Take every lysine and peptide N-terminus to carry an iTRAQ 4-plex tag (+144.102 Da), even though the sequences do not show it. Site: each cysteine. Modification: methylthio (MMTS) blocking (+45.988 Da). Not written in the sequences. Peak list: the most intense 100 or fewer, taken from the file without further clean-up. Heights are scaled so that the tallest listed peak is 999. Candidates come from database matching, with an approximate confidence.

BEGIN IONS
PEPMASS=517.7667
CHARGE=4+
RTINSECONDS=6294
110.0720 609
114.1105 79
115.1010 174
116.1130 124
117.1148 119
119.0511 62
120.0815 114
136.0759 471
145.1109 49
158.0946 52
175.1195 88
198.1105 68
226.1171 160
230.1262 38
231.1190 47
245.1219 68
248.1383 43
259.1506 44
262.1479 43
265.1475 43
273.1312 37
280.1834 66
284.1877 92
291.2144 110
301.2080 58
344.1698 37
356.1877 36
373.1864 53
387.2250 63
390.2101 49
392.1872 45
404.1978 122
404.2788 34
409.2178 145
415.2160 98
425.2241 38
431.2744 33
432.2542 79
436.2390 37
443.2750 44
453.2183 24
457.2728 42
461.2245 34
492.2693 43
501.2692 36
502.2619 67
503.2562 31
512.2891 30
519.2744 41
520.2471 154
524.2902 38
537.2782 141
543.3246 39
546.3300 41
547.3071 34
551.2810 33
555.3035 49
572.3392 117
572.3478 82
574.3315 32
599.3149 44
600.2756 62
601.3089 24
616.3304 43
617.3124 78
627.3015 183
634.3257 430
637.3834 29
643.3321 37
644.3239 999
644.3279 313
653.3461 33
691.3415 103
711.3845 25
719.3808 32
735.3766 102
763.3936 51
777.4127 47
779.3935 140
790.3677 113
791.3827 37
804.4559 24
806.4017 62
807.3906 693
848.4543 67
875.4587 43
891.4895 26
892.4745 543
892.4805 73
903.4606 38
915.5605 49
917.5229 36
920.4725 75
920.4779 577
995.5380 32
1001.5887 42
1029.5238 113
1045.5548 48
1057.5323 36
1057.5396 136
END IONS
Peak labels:
175.1195	y1 +R
262.1479	y2 +S
409.2178	y3 +F
537.2782	y4 +Q
634.3257	y5 +P
735.3766	y6 +T
848.4543	y7 +I
301.2080	b1 +R
432.2542	b2 +M
644.3279	b4 +PD
807.3906	b5 +Y
404.1978	b5++
920.4779	b6 +I
1057.5396	b7 +H
158.0946	y1-NH3
245.1219	y2-NH3
392.1872	y3-NH3
520.2471	y4-NH3
616.3304	y5-H2O
617.3124	y5-NH3
415.2160	b2-NH3
627.3015	b4-NH3
790.3677	b5-NH3
903.4606	b6-NH3
779.3935	a5
892.4805	a6
226.1171	int PQ
373.1864	int PQF
110.0720	Imm-H
120.0815	Imm-F
136.0759	Imm-Y
114.1105	reporter
116.1130	reporter
117.1148	reporter
Hits:
- RMPDYIHYITPQFSR, very strong
Mods: only the fixed ones
Elemental formula: C92[13C]3H142N25[15N]O24S
Monoisotopic mass: 2067.0482 Da
Mass error: -5.1 ppm
Intensity explained: 55%
Cleavages seen: 13 of 14
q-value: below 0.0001
From protein: Phosphoribulokinase (DN052_05595, A0A2W1KUC0)
Location: 186-200
Residues the ladder does not order: P3-D4

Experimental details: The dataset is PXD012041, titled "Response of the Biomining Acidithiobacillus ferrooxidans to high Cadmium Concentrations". Sampled organism(s): Acidithiobacillus ferrooxidans ATCC 53993. Conditions of this sample: strain: ATCC 53993; material: cells; itraq mix: control (114), adapted to 100 mM CdSO4 (115), 60 min shock in 75 mM CdSO4 (116). The peptides result from digestion with trypsin. Note that the instrument was TripleTOF 5600.